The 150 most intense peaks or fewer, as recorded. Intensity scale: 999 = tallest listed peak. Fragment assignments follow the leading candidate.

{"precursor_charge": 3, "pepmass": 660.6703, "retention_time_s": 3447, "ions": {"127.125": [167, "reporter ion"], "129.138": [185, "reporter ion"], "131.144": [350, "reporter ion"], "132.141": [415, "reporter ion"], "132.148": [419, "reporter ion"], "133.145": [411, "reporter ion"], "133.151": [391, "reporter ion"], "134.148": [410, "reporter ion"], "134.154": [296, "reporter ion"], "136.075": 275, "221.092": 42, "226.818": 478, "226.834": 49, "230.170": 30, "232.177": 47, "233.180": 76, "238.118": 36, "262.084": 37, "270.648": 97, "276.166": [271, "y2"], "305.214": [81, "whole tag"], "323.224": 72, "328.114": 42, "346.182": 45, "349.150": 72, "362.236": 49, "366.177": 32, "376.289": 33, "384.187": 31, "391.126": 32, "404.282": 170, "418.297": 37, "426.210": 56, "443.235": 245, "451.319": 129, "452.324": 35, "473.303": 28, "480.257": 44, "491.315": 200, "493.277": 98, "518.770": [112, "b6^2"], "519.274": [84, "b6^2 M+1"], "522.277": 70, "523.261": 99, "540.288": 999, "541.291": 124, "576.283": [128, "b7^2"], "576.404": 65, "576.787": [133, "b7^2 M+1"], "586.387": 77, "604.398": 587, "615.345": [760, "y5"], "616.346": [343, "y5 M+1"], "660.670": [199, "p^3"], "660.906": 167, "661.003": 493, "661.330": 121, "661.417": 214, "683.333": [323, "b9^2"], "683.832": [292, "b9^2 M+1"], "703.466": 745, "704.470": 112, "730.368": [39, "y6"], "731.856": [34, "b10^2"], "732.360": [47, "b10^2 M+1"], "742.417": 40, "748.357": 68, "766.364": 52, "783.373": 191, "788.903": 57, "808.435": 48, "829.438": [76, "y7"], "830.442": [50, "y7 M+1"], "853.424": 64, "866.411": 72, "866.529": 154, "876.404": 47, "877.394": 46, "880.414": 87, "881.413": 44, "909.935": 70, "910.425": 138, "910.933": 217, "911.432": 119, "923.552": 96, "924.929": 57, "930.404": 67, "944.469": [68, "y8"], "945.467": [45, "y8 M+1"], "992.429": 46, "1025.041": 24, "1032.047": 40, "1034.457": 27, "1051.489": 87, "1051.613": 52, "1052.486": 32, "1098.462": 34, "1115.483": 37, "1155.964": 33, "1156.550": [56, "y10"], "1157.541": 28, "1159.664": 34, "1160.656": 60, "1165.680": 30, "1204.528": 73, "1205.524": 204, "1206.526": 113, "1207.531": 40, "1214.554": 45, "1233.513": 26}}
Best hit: (tmtpro)-SERFPN(deam)DVDPIETR
ID confidence: fairly confident
Alternative assignments: none in contention
Matched intensity: 40% | Backbone bonds with an ion: 7 of 13 | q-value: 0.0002 | Neutral mass: 1978.989 Da | Order not shown by the fragments: S1-F4, P5-N6, I11-E12, T13-R14

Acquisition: The proteins were cleaved with trypsin. MS used: Orbitrap Fusion Lumos.